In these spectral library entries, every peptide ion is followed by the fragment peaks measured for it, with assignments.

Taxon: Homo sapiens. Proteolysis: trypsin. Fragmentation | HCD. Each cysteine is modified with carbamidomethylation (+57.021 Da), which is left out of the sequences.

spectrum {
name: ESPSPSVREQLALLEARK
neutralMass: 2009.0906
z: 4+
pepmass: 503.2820
Mz 101.071 Int 8 "Imm-Q"
Mz 102.056 Int 15 "a1"
Mz 110.072 Int 15
Mz 115.087 Int 8
Mz 120.081 Int 60
Mz 122.082 Int 11
Mz 126.055 Int 40
Mz 129.103 Int 45 "y1-H2O"
Mz 130.087 Int 32 "y1-NH3"
Mz 133.086 Int 19
Mz 136.076 Int 48
Mz 147.113 Int 49 "y1"
Mz 157.098 Int 84
Mz 157.133 Int 11
Mz 167.082 Int 8
Mz 171.077 Int 45
Mz 173.129 Int 9
Mz 177.113 Int 11
Mz 185.092 Int 56
Mz 185.165 Int 14
Mz 189.087 Int 26 "a2"
Mz 197.129 Int 10
Mz 199.072 Int 30 "b2-H2O"
Mz 199.181 Int 15
Mz 201.124 Int 20
Mz 215.139 Int 17
Mz 217.082 Int 13 "b2"
Mz 229.118 Int 9
Mz 237.124 Int 9
Mz 246.157 Int 14
Mz 308.694 Int 19 "y5++"
Mz 349.186 Int 15
Mz 365.235 Int 12 "y6++"
Mz 374.251 Int 36 "y3"
Mz 375.199 Int 9
Mz 391.730 Int 14
Mz 403.241 Int 10
Mz 405.728 Int 20
Mz 427.248 Int 10
Mz 441.246 Int 35
Mz 449.262 Int 32 "y16++++"
Mz 449.514 Int 22 "y16++++ 13C"
Mz 459.282 Int 9
Mz 488.289 Int 10
Mz 497.777 Int 14
Mz 519.296 Int 9
Mz 524.276 Int 11
Mz 533.291 Int 24
Mz 537.319 Int 100 "y14+++"
Mz 566.330 Int 16 "y15+++"
Mz 566.661 Int 20 "y15+++ 13C"
Mz 569.087 Int 11
Mz 598.681 Int 17 "y16+++"
Mz 616.378 Int 49 "y5"
Mz 697.363 Int 13 "int(PSVREQ)"
Mz 729.463 Int 30 "y6"
Mz 741.431 Int 14
Mz 756.949 Int 28 "y13++"
Mz 800.505 Int 13 "y7"
Mz 805.475 Int 69 "y14++"
Mz 810.445 Int 8
Mz 848.991 Int 21 "y15++"
Mz 881.481 Int 15
Mz 968.508 Int 8
}
Estimated confidence: near certain

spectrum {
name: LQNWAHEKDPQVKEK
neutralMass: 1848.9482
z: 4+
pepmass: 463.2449
Mz 110.072 Int 12 "Imm-H"
Mz 129.103 Int 34 "y1-H2O"
Mz 130.066 Int 8
Mz 130.087 Int 9 "y1-NH3"
Mz 131.118 Int 27
Mz 147.113 Int 12 "y1"
Mz 159.092 Int 15 "Imm-W"
Mz 201.124 Int 28
Mz 225.123 Int 14 "b2-NH3"
Mz 226.119 Int 13
Mz 229.119 Int 24
Mz 240.135 Int 9
Mz 242.151 Int 21 "b2"
Mz 258.146 Int 10 "y2-H2O"
Mz 273.136 Int 17
Mz 276.156 Int 11 "y2"
Mz 301.130 Int 9
Mz 315.676 Int 10
Mz 355.714 Int 16 "y6-H2O++"
Mz 359.030 Int 11
Mz 360.030 Int 24
Mz 361.028 Int 16
Mz 364.720 Int 100 "y6++"
Mz 404.254 Int 11 "y3"
Mz 413.223 Int 7 "y10+++"
Mz 430.090 Int 27
Mz 446.121 Int 7
Mz 459.239 Int 8
Mz 465.729 Int 13
Mz 466.232 Int 22
Mz 496.222 Int 10
Mz 496.719 Int 18
Mz 498.931 Int 7 "y12+++"
Mz 503.322 Int 19 "y4"
Mz 510.232 Int 9 "int(HEKD)"
Mz 522.274 Int 14
Mz 522.774 Int 43
Mz 531.268 Int 14
Mz 536.945 Int 28 "y13+++"
Mz 537.278 Int 31 "y13+++ 13C"
Mz 544.250 Int 8
Mz 561.770 Int 9 "b9++"
Mz 562.275 Int 13
Mz 567.953 Int 20
Mz 568.285 Int 28
Mz 573.627 Int 27
Mz 573.957 Int 90
Mz 578.813 Int 22
Mz 579.316 Int 92
Mz 579.957 Int 9
Mz 581.267 Int 9
Mz 619.334 Int 26 "y10++"
Mz 631.381 Int 8 "y5"
Mz 634.831 Int 9
Mz 643.337 Int 7
Mz 643.838 Int 36
Mz 646.351 Int 7
Mz 654.851 Int 32 "y11++"
Mz 728.433 Int 42 "y6"
Mz 747.896 Int 10 "y12++"
Mz 796.384 Int 8
Mz 805.420 Int 7
Mz 881.393 Int 17
Mz 992.425 Int 18
}
Estimated confidence: near certain